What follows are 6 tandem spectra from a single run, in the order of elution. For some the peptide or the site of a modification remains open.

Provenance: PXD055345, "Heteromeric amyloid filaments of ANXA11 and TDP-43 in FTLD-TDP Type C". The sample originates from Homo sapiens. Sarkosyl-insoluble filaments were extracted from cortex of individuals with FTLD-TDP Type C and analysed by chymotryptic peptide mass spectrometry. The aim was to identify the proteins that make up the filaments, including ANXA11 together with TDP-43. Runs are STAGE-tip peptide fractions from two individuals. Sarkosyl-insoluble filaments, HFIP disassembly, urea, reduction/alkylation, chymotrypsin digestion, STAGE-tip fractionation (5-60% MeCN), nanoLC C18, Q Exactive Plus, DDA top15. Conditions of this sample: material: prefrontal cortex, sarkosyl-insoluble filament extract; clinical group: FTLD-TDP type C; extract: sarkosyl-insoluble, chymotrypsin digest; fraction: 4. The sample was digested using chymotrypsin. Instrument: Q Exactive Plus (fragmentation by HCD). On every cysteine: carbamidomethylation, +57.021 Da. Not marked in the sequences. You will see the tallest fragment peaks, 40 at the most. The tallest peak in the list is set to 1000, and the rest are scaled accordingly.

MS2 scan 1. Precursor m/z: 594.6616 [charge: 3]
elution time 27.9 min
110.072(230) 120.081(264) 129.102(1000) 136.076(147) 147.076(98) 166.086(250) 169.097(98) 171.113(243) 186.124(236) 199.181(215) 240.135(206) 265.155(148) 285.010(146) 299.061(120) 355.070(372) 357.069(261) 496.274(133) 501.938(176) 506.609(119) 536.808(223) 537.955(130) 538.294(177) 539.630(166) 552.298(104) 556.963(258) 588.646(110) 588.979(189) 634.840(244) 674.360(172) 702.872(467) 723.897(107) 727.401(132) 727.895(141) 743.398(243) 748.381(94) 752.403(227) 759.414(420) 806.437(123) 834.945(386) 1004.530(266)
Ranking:
1. IGSAGKPHERVEQKVF (confidence 0.90)
Elemental formula: C79H128N24O23
Precursor error: +2.6 ppm
Observed mass: 1780.963 Da
Fragment assignments:
H immonium: 110.072
F immonium: 120.081
y1: 166.086
b2: 171.113
b3-H2O: 240.135
y2: 265.155
y14 3+: 537.955
y14 3+ isotope: 538.294
y15 3+: 556.963
prec-NH3 3+: 588.979
y10 2+: 634.840
y12 2+: 727.401
b14 2+: 759.414
y14 2+: 806.437
y15 2+: 834.945

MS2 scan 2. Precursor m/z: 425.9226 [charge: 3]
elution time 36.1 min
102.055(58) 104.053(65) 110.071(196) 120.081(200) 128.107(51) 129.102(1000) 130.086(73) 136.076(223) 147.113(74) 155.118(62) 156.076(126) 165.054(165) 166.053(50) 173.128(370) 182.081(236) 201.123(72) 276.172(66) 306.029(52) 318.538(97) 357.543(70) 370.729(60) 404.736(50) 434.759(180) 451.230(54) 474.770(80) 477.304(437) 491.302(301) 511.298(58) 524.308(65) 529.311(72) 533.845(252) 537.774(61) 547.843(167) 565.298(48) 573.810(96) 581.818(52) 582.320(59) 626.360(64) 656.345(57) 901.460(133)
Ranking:
1. KRLARDQLIY (confidence 0.90)
Elemental formula: C57H98N18O15
Precursor error: +0.1 ppm
Observed mass: 1274.746 Da
Fragment assignments:
Y immonium: 136.076
y1: 182.081
b6 2+: 370.729
b7 2+: 434.759
b8 2+: 491.302
b9 2+: 547.843

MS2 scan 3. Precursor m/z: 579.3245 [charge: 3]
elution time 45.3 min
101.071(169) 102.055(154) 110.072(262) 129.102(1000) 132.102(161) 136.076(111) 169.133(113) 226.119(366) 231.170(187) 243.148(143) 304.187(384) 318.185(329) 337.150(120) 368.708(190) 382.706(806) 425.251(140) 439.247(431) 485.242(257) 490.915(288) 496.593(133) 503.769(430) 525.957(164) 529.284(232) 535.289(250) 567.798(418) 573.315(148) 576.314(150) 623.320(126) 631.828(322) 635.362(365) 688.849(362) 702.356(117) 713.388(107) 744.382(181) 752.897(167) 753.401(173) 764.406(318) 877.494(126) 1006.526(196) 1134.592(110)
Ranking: no peptide assigned
Observed mass: 1734.952 Da

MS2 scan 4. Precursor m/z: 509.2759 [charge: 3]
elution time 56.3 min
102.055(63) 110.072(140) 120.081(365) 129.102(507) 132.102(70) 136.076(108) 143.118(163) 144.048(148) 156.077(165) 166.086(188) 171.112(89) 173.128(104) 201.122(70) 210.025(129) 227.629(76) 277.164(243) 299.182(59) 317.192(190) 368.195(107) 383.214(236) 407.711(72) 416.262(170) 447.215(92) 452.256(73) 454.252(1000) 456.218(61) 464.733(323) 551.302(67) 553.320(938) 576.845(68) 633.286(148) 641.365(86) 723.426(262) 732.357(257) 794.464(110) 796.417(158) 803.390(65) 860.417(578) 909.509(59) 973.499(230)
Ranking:
1. KLM[Oxidation]DEVAGIVAARH (confidence 0.90)
Elemental formula: C65H112N20O20S
Precursor error: -1.6 ppm
Observed mass: 1524.806 Da
Fragment assignments:
E immonium: 102.055
H immonium: 110.072
internal VA-CO: 143.118
y1: 156.077
internal VA: 171.112
y4 2+: 227.629
y5 2+: 277.164
internal AAR: 299.182
y3: 383.214
y4: 454.252
y5: 553.320
b5: 633.286
y7: 723.426
b6: 732.357
y8: 794.464
b8-CH4SO: 796.417
b7: 803.390
b8: 860.417
b9-CH4SO: 909.509
b9: 973.499

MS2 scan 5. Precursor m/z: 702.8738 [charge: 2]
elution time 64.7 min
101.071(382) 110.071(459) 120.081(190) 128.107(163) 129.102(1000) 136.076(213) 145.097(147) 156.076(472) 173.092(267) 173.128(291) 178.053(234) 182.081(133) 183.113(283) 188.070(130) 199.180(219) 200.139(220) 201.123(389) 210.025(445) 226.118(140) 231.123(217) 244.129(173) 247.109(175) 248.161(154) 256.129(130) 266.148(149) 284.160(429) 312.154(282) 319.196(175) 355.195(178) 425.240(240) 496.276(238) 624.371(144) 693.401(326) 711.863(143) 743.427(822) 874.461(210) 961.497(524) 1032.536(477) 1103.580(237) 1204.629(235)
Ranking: no reliable match
Observed mass: 1403.733 Da

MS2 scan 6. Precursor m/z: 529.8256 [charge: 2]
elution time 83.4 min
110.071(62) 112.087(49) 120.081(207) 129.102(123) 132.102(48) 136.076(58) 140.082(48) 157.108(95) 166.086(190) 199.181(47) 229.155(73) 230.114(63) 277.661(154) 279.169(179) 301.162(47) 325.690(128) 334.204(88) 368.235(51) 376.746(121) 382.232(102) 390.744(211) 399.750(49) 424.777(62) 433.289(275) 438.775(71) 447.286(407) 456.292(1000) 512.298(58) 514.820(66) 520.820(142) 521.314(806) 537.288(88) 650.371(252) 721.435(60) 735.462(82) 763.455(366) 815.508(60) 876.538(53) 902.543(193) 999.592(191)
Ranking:
1. RSGPRLIIF (confidence 0.99)
Elemental formula: C49H83N15O11
Precursor error: -2.8 ppm
Observed mass: 1057.637 Da
Fragment assignments:
R-NH3 immonium: 112.087
F immonium: 120.081
y1: 166.086
b5 2+: 277.661
y2: 279.169
b3: 301.162
b6-NH3 2+: 325.690
b6 2+: 334.204
b7-NH3 2+: 382.232
b7 2+: 390.744
y7-NH3 2+: 399.750
b8-NH3 2+: 438.775
b8 2+: 447.286
prec-H2O 2+: 520.820
prec-NH3 2+: 521.314
b5-NH3: 537.288
b6-NH3: 650.371
b7-NH3: 763.455
y7: 815.508
b8-NH3: 876.538
y8: 902.543